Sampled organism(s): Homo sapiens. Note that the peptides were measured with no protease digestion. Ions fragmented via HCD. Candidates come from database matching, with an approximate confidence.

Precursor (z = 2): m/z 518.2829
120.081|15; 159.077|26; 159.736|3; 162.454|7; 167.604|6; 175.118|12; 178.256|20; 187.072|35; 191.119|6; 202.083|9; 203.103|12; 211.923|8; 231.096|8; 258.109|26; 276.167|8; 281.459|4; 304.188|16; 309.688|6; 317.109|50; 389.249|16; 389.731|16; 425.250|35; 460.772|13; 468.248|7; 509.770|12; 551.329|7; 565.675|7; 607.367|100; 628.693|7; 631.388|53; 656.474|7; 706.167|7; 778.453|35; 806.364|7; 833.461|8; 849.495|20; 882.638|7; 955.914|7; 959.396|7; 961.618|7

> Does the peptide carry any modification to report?
Nope.

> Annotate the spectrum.
* 175.118 = y1 +R
* 276.167 = y2 +T
* 389.249 = y3 +I
* 631.388 = y5 +NK
* 778.453 = y6 +F
* 389.731 = y6++
* 849.495 = y7 +A
* 425.250 = y7++
* 460.772 = y8++ +A
* 187.072 = b2 +DA
* 258.109 = b3 +A
* 159.077 = a2
* 509.770 = p-NH3++
* 120.081 = F immonium

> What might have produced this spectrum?
DAAFNKITR
Conf.: almost certain, 99%

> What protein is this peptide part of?
Ankyrin repeat domain-containing protein 27 (ANKRD27, Q96NW4), residues 236 to 244.

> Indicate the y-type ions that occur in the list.
y1, y2, y3, y5, y6, y7 and y8.

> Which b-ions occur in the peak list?
b2 and b3.

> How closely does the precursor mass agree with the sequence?
From the calculated m/z, 518.2827, an error of +0.3 ppm follows.